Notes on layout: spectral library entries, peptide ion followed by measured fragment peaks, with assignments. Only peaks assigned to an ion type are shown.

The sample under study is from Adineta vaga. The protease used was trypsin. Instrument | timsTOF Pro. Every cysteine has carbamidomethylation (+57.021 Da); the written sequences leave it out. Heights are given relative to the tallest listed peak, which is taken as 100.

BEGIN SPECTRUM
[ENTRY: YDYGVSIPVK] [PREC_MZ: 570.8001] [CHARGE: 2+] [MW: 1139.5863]
Ion m/z    Rel. Int.  label
251.104    25.24      a2
279.099    19.60      b2
343.233    100.00     y3
407.190    9.78       internal YGVS
543.351    34.23      y5
685.284    8.94       b6
699.436    77.59      y7
862.504    65.58      y8
977.529    34.59      y9
END SPECTRUM
ID confidence: confident

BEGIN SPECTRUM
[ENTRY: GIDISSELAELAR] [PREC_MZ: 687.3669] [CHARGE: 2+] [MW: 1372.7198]
Ion m/z    Rel. Int.  label
229.118    3.57       internal ID
286.140    31.96      b3
316.153    2.94       internal DIS
371.231    15.75      a4
399.228    5.59       b4
417.197    2.75       internal ISSE
488.286    12.71      y4
559.320    21.29      y5
672.404    40.28      y6
678.368    2.92       parent-H2O^2
678.858    3.72       parent-NH3^2
702.325    4.79       b7
801.446    15.11      y7
870.466    2.41       y8-H2O
886.449    2.96       b9
888.480    47.90      y8
957.504    5.26       y9-H2O
958.490    4.47       y9-NH3
975.512    100.00     y9
1088.596   14.11      y10
1203.621   19.21      y11
END SPECTRUM
ID confidence: confident